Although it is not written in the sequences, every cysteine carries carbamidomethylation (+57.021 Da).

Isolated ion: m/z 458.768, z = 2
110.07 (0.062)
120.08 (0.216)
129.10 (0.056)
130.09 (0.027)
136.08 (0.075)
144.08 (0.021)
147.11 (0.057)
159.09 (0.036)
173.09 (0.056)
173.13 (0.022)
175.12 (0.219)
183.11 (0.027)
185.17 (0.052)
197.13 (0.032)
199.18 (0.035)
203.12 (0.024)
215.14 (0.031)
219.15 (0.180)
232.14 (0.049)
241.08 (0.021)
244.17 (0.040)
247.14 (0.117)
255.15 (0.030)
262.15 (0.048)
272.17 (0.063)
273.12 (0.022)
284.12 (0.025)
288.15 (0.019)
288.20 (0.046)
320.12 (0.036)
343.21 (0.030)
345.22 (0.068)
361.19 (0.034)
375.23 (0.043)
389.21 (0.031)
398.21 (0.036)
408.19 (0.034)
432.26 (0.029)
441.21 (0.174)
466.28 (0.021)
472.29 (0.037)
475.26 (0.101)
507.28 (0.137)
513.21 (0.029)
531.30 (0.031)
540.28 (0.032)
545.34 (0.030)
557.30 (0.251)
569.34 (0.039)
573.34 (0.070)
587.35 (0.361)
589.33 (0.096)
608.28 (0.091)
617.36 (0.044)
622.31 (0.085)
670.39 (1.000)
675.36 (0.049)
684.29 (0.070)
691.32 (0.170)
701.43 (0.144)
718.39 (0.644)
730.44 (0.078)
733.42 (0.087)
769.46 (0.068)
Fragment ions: 120.08 -> imm. F; 175.12 -> y1; 219.15 -> a2; 247.14 -> b2; 273.12 -> y2-NH3; 284.12 -> internal-PAD; 361.19 -> y3; 441.21 -> y4-NH3; 540.28 -> y5-NH3; 557.30 -> y5; 670.39 -> y6; 769.46 -> y7
Sequence: FVIVPADR (99%)
Modifications: none
Chemical formula: C43H69N11O11
Monoisotopic mass: 915.5178 Da
Cleavages seen: 5 of 7
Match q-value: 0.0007
From protein: FHA domain-containing protein (BN1205_046505, V4ZCD5)
Residues: 199-206
Order not shown by the fragments: V4-P5, A6-D7

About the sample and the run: Species in the dataset: Homo sapiens and Toxoplasma gondii RH. Enzyme used for proteolysis: trypsin. The spectra were recorded on Q Exactive HF.